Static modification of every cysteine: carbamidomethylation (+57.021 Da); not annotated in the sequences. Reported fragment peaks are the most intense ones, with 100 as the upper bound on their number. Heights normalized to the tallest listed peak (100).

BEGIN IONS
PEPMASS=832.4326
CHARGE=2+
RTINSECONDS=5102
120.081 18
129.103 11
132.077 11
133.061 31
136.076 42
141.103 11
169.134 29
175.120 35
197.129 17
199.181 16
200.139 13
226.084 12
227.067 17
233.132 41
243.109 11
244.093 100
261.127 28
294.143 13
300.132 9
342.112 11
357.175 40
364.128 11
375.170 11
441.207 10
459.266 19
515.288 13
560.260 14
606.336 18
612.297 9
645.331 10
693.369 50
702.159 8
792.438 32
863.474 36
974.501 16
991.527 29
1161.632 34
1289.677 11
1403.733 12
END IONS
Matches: {"M(+15.99)LNQGLQAVSFGQVR": "99%"}
Modifications: oxidation on M1 | Formula: C71H118N22O22S | Calculated mass: 1662.8512 Da | Error: -0.3 ppm | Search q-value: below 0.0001 | Precursor neutral mass: 1662.851 Da | Stretches of unproven order: M1-L2, G12-V14
Labelled peaks: y1 at 175.120 | y4 at 459.266 | y5 at 606.336 | y6 at 693.369 | y7 at 792.438 | y8 at 863.474 | y9 at 991.527 | y11 at 1161.632 | y12 at 1289.677 | y13 at 1403.733 | b2 at 261.127 | b3 at 375.170 | b5 at 560.260 | y9-NH3 at 974.501 | b2-CH4SO at 197.129 | a2 at 233.132 | internal NQ at 243.109 | internal NQG at 300.132 | immonium F at 120.081

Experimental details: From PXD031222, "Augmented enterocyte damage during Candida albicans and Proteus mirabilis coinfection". The study's record names Candida albicans and Proteus mirabilis HI4320. Recorded for this sample: strain: HI4320; medium: KBM cell culture medium; treatment: none (unconditioned medium); time: 5 h. Proteins were digested with trypsin. Instrument of acquisition: Q Exactive HF.